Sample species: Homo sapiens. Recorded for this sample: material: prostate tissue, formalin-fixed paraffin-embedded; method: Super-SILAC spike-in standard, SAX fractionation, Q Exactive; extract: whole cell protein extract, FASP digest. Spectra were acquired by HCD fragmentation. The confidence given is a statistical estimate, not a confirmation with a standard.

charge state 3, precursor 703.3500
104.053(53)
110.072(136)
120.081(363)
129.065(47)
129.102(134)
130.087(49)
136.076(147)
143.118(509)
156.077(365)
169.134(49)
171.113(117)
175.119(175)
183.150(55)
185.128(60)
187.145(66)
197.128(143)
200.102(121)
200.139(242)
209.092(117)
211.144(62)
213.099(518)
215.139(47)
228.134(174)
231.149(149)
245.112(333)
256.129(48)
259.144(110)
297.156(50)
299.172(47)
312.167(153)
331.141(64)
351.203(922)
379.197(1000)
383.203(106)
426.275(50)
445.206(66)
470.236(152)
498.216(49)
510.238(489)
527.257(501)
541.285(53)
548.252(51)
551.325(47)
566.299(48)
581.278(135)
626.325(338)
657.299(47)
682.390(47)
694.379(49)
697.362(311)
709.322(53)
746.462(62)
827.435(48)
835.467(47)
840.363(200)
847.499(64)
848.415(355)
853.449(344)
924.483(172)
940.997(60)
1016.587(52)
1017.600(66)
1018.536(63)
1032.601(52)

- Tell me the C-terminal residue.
  H = histidine.

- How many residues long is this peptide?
  23 residues.

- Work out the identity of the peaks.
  [(156.08, "y1+"), (213.10, "y2+"), (312.17, "y3+"), (383.20, "y4+"), (470.24, "y5+"), (527.26, "y6+"), (626.33, "y7+"), (697.36, "y8+"), (853.45, "y10+"), (924.48, "y11+"), (209.09, "b2+"), (379.20, "b4+"), (510.24, "b5+"), (581.28, "b6+"), (840.36, "b8+"), (351.20, "a4+"), (129.07, "internal-AG"), (143.12, "internal-GL-CO"), (171.11, "internal-GL"), (200.10, "internal-AQ"), (228.13, "internal-AGV"), (299.17, "internal-AAGV"), (331.14, "internal-MAQ"), (104.05, "Imm-M"), (110.07, "Imm-H")]

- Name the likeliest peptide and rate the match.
  (-17.03)-QPGLMAQMATTAAGVAVGSAVGH
How sure: very high, 99%

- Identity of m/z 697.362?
  m/z 697.362 is identified as y8+, representing the last 8 residues (AVGSAVGH), charge 1+.

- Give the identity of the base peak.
  Peak m/z 379.197 -> b4+: the first 4 residues (QPGL), charge 1+.